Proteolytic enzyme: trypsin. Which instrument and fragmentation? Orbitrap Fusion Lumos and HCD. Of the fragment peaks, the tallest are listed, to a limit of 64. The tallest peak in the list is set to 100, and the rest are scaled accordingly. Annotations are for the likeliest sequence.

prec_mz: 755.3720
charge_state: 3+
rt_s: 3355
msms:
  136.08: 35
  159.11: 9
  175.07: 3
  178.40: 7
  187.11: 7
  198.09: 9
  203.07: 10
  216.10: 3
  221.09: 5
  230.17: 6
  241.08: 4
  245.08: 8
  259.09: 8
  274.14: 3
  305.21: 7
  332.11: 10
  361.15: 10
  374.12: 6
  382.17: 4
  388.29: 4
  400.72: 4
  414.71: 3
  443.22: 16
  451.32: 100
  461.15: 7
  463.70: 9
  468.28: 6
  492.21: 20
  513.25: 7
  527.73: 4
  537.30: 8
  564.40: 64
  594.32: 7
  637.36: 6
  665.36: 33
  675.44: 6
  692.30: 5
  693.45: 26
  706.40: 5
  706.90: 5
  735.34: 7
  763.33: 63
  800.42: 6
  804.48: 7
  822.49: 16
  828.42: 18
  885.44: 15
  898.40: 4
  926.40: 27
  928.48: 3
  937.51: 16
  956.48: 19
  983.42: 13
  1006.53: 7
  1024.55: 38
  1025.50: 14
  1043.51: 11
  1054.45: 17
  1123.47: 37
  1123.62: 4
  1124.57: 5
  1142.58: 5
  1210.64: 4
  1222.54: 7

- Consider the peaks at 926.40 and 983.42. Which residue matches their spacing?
  Delta = 57.02; match: glycine (G) (residue mass 57.02).

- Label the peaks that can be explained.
  136.08 (imm Y), 159.11 (internal SV-CO), 175.07 (internal SD-CO), 187.11 (internal SV), 198.09 (internal GAS-H2O), 203.07 (internal SD), 216.10 (internal GAS), 221.09 (internal YG), 241.08 (internal EE-H2O), 245.08 (internal DE), 259.09 (internal EE), 274.14 (internal SVS), 305.21 (whole tag), 332.11 (internal SDE), 374.12 (internal DEE), 451.32 (y(1)), 461.15 (internal SDEE), 468.28 (b(1)), 537.30 (b(2)-H3PO4), 564.40 (y(2)), 594.32 (b(3)-H3PO4), 665.36 (b(4)-H3PO4), 675.44 (y(3)-H2O), 692.30 (b(3)), 693.45 (y(3)), 735.34 (a(4)), 763.33 (b(4)), 804.48 (y(4)-H2O), 822.49 (y(4)), 828.42 (b(5)-H3PO4), 885.44 (b(6)-H3PO4), 898.40 (a(5)), 926.40 (b(5)), 937.51 (y(5)), 956.48 (b(7)-H3PO4), 983.42 (b(6)), 1006.53 (y(6)-H2O), 1024.55 (y(6)), 1043.51 (b(8)-H3PO4), 1054.45 (b(7)), 1123.47 (b(8)-H2O), 1123.62 (y(7)), 1142.58 (b(9)-H3PO4), 1210.64 (y(8)), 1222.54 (b(9)-H2O)

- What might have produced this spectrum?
  [TMTpro]-YS[Phospho]GAYGASVSDEELK[TMTpro] [99%]

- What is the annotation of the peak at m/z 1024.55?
  m/z: 1024.55 | Ion: y(6) | Description: the last 6 residues (SDEELK), charge 1+

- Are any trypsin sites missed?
  No missed sites.

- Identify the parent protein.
  MICOS complex subunit MIC19 (CHCHD3, Q9NX63), residues 49 to 63.

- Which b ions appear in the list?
  b1, b3, b4, b5, b6 and b7.